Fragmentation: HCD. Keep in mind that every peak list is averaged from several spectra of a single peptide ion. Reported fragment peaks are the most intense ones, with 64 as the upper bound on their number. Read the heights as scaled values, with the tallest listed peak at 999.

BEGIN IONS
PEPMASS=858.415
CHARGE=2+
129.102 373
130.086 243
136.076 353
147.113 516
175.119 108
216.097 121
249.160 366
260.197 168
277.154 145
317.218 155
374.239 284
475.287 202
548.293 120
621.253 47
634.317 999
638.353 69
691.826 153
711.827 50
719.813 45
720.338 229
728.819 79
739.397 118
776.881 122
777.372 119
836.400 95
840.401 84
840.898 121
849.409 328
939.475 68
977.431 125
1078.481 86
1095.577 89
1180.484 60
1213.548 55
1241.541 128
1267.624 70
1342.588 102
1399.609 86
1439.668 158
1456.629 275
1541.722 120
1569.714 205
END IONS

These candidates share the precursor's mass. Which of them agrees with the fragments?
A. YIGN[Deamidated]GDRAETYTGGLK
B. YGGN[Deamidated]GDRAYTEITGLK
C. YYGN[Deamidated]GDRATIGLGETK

The peptide is YIGN[Deamidated]GDRAETYTGGLK (A). Match counts for b and y ions: 26 for A, 8 for B and 3 for C.

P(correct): 0.99
Assignments: 147.113 y1; 260.197 y2; 317.218 y3; 374.239 y4; 475.287 y5; 638.353 y6; 739.397 y7; 939.475 y9; 1095.577 y10; 548.293 y10^2; 1267.624 y12; 634.317 y12^2; 691.826 y13^2; 1439.668 y14; 720.338 y14^2; 776.881 y15^2; 277.154 b2; 621.253 b6; 977.431 b9; 1078.481 b10; 1241.541 b11; 1342.588 b12; 1399.609 b13; 1456.629 b14; 728.819 b14^2; 1569.714 b15; 129.102 y1-H2O; 130.086 y1-NH3; 711.827 y14-NH3^2; 719.813 b14-H2O^2; 249.160 a2; 1213.548 a11; 1541.722 a15; 849.409 precursor-H2O^2; 216.097 internal TGG; 136.076 imm. Y; 777.372 y15^2 M+1